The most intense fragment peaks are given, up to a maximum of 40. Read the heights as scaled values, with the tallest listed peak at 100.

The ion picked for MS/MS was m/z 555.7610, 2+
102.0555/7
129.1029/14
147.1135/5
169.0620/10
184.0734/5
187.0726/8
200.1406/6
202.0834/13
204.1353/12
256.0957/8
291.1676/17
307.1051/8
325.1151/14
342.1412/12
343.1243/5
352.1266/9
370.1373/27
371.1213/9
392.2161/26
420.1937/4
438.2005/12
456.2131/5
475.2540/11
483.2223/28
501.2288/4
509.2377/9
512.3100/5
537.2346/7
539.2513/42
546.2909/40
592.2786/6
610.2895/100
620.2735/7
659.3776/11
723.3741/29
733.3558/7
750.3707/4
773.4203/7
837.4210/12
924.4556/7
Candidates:
#1 EGSNLAM[+15.9949]TSGK [confident]
Mods: oxidation on M7
Formula: C43H75N13O19S
Monoisotopic mass: 1109.5023 Da
Matched intensity: 80%
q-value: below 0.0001
From protein: Protein FixC (DEACI_2543, A0A8S0VXG4)
Protein positions: 313-323
Taxon: Acididesulfobacillus acetoxydans
Residues the ladder does not order: E1-G2
Ions assigned: a1+ 102.06; y1-H2O+ 129.10; y1+ 147.11; b2-H2O+ 169.06; internal-SN-H2O 184.07; b2+ 187.07; internal-SN 202.08; y2+ 204.14; b3-H2O+ 256.10; y3+ 291.17; b4-H2O+ 370.14; b4-NH3+ 371.12; y4+ 392.22; y5-CH4SO+ 475.25; b5-H2O+ 483.22; b5+ 501.23; y5+ 539.25; y6-CH4SO+ 546.29; y6-H2O+ 592.28; y6+ 610.29; y7-CH4SO+ 659.38; y7+ 723.37; y8-CH4SO+ 773.42; y8+ 837.42; y9+ 924.46

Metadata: The sample analysed here came from Acididesulfobacillus acetoxydans. Experimental condition: strain: DSM 29876; material: cells; medium: anoxic basal medium with glycerol and yeast extract; time: mid-exponential phase; treatment: nitrate as electron acceptor (20 mM nitrate). The sample was digested using trypsin. Acquisition details: instrument Orbitrap Exploris 480, fragmentation HCD.